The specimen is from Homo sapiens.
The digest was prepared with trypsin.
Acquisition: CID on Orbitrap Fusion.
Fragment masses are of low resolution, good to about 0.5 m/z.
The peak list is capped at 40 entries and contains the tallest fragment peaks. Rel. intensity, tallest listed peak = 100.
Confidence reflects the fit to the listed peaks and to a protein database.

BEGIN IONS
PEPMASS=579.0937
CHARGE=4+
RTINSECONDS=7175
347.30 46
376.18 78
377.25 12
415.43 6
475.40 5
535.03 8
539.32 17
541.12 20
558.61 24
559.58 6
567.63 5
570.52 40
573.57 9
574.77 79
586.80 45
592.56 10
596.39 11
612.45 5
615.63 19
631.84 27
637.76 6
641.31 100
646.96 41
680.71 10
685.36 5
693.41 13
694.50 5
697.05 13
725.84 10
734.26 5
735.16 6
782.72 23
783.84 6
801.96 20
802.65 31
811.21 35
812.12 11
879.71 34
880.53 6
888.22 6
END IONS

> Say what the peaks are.
y(1) (376.18); y(2) (539.32); y(3) (596.39); y(4) (693.41); y(4)^2 (347.30); b(7)^2 (615.63); b(8)^2 (697.05); b(9)^2 (725.84); b(10)^2 (782.72); b(11)^2 (811.21); b(13)^2 (888.22); b(11)-18^2 (801.96); precursor-18^4 (574.77); y(1) iso1 (377.25); y(4) iso1 (694.50)

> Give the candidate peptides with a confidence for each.
[+229.1629]-K[+229.1629]PFTAILYGNGPGYK[+229.1629], firm, 99%

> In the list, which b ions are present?
b7, b8, b9, b10, b11 and b13.

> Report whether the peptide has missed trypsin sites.
No missed sites.

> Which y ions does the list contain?
y1, y2, y3 and y4.

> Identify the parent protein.
Alkaline phosphatase, tissue-nonspecific isozyme (ALPL, P05186), residues 408 to 422.